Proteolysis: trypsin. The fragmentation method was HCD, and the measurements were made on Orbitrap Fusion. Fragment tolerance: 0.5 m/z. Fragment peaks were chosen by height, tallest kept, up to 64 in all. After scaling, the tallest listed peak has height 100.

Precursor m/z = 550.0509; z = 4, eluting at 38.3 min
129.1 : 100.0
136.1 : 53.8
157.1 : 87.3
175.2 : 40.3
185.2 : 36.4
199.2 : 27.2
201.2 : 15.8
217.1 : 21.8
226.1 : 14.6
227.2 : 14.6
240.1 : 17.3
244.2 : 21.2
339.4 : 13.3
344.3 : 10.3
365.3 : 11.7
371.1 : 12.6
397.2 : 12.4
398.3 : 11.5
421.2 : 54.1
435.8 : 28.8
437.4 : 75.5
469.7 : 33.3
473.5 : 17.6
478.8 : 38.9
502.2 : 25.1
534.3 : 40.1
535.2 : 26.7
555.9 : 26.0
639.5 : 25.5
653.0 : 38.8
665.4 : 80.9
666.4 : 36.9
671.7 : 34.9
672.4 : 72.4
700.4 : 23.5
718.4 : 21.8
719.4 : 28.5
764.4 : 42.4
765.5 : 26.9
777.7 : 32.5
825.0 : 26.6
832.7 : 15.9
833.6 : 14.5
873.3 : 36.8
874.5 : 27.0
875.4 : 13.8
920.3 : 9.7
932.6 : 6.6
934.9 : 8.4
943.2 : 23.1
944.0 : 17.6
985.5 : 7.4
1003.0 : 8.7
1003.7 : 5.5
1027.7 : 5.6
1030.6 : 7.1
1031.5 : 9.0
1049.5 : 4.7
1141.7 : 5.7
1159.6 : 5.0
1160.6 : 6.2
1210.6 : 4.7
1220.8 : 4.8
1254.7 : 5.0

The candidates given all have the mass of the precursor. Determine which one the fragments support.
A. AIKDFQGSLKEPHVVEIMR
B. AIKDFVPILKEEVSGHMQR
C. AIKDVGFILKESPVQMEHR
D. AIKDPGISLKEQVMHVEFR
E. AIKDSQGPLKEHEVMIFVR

It's E: AIKDSQGPLKEHEVMIFVR. For the b and y ions, the match counts are 7 for A, 7 for B, 8 for C, 8 for D and 18 for E.

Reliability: 0.99
Peak labels: 175.2 [y1 +R], 421.2 [y3 +FV], 534.3 [y4 +I], 665.4 [y5 +M], 764.4 [y6 +V], 1030.6 [y8 +HE], 1159.6 [y9 +E], 777.7 [y13 2+], 943.2 [y16 2+ +DSQ], 671.7 [y17 3+ +K], 185.2 [b2 +AI], 700.4 [b7], 653.0 [b12 2+], 435.8 [b12 3+], 478.8 [b13 3+ +E], 832.7 [b15 2+ +VM], 1141.7 [y9-H2O], 1003.0 [b18-H2O 2+], 666.4 [y5 isotope], 765.5 [y6 isotope]